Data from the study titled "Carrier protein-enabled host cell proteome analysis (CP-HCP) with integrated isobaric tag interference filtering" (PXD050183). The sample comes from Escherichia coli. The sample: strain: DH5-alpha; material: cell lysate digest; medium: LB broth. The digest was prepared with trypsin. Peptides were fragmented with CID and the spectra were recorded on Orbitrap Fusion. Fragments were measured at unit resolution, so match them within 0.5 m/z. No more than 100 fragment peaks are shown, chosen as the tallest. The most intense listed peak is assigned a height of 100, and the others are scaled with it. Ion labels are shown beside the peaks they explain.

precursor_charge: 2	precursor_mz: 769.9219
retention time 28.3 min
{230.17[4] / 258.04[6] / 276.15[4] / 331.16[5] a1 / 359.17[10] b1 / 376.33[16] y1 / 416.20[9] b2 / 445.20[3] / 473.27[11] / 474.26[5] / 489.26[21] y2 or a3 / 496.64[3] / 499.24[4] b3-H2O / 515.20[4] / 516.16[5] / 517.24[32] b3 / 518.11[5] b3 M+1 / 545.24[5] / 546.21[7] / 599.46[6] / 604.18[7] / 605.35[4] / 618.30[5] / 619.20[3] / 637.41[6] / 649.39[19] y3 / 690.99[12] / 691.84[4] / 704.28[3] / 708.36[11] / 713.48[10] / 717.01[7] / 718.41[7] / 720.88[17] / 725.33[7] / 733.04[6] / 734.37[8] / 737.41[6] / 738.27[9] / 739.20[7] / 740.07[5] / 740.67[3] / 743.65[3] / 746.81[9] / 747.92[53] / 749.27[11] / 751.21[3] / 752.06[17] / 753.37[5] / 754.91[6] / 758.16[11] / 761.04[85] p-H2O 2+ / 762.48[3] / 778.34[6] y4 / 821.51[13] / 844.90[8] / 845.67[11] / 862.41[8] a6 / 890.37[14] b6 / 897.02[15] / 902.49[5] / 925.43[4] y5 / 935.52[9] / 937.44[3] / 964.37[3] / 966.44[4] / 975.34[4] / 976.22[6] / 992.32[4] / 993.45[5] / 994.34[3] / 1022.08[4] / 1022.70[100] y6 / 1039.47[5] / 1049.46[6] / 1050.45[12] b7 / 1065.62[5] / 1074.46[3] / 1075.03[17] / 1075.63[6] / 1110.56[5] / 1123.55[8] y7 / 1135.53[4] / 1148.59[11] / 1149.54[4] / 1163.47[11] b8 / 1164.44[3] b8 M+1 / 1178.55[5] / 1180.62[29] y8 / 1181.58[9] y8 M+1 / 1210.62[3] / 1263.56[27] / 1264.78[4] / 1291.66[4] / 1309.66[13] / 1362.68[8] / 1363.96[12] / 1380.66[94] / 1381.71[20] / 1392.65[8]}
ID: (tmt)-EGTPFEC(cam)LK(tmt)
Certainty: very strong
Calculated monoisotopic mass: 1537.8216 Da | Precursor mass error: +5.0 ppm | Source protein: Large ribosomal subunit protein uL10 (rplJ, P0A7J5) | Species: Escherichia coli | Neutral mass: 1537.829 Da | Specificity: one end was not made by the enzyme